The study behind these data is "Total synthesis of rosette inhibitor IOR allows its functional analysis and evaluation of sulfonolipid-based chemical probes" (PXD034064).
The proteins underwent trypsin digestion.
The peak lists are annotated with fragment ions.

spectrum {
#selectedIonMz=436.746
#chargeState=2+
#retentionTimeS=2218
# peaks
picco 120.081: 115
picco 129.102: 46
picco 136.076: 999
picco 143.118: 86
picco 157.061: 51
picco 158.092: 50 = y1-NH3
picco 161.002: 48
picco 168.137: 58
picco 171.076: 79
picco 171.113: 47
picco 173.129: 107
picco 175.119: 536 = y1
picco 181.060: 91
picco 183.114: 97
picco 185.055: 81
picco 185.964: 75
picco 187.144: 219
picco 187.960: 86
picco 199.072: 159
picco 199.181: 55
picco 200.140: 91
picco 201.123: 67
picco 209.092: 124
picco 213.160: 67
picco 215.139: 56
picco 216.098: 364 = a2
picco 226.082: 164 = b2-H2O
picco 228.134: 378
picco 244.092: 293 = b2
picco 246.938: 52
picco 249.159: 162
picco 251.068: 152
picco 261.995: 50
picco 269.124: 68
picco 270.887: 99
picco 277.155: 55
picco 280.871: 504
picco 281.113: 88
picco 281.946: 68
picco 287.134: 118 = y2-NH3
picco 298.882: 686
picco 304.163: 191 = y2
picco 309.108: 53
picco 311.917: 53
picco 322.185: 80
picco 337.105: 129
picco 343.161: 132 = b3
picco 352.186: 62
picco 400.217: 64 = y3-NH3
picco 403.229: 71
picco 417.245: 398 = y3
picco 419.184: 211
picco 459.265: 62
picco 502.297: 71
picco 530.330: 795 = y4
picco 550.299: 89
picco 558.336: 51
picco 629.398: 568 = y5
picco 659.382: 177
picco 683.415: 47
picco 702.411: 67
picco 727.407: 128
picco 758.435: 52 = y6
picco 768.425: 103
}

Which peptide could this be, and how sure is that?
1. NEVLLER [99%]

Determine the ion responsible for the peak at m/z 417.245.
Ion y3 is the peak at m/z 417.245: the last 3 residues (LER), charge 1+.

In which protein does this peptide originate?
DNA-directed RNA polymerase subunit beta (rpoB, A0A918Q8A0, Echinicola pacifica), residues 251 to 257; the same sequence is also encoded elsewhere (other genes: 1).

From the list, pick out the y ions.
y1, y2, y3, y4, y5 and y6.

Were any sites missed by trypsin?
None.